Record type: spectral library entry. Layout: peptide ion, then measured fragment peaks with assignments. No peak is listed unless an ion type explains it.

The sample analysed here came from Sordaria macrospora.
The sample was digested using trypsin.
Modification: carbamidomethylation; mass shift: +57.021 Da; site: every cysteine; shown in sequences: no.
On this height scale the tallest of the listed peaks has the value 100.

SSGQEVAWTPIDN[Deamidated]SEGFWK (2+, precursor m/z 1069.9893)
159.091:6 imm. W
175.071:5 b2
186.087:5 internal-GQ
273.119:4 internal-SGQ
315.130:7 internal-GQE
333.192:9 y2
360.150:8 b4
441.198:7 internal-PIDN[Deamidated]
471.180:6 b5-H2O
489.192:18 b5
537.283:12 y4
570.249:5 b6-H2O
588.266:8 b6
641.284:6 b7-H2O
659.299:11 b7
753.356:17 y6
845.369:6 b8
868.378:21 y7
946.426:5 b9
983.405:12 y8
1176.526:4 y10-NH3
1193.543:100 y10
1294.597:32 y11
1463.658:5 y12-NH3
1480.688:15 y12
1534.687:6 y13-NH3
1551.709:30 y13
1552.712:40 y13 iso1
Confidence: 0.99

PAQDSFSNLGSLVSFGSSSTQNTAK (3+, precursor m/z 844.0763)
297.156:9 b3
433.239:10 y4
662.344:23 y6
749.382:24 y7
836.412:30 y8
847.362:26 b8
923.440:33 y9
960.436:25 b9
963.445:9 y10-NH3
980.465:100 y10
1016.509:13 y20^2+
1017.460:9 b10
1086.485:49 b11-H2O
1104.484:14 b11
1127.526:20 y11
1196.550:17 y12-H2O
1199.555:26 b12-H2O
1214.563:76 y12
1313.615:20 y13
Confidence: 0.99

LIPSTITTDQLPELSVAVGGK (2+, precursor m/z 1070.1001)
185.092:8 internal-PS
199.180:13 a2
227.175:7 b2
261.156:32 y3
268.129:36 internal-PST-H2O
286.140:22 internal-PST
360.224:16 y4
371.229:13 internal-LSVA
399.223:18 internal-IPST
431.261:26 y5
494.294:7 b5-H2O
500.271:10 internal-PSTIT
512.306:9 b5
530.332:9 y6
617.363:22 y7
730.442:10 y8
956.540:100 y10
1180.666:10 y12-NH3
1197.682:18 y12
1312.708:22 y13
1413.756:27 y14
1514.815:28 y15
1913.005:9 y19
Confidence: 0.99

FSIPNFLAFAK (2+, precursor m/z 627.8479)
120.081:22 imm. F
129.102:2 y1-H2O
130.086:1 y1-NH3
147.112:5 y1
207.113:11 a2
212.102:9 internal-PN
217.097:11 b2-H2O
218.150:5 y2
235.107:23 b2
330.182:8 b3-H2O
359.171:13 internal-PNF
365.218:7 y3
436.254:13 y4
454.256:21 y8^2+
472.255:8 internal-IPNF
510.794:2 y9^2+
543.292:13 internal-PNFLA
549.340:7 y5
690.357:8 internal-PNFLAF
696.403:10 y6
810.450:17 y7
907.503:100 y8
1020.576:3 y9
1107.608:2 y10
Confidence: 0.99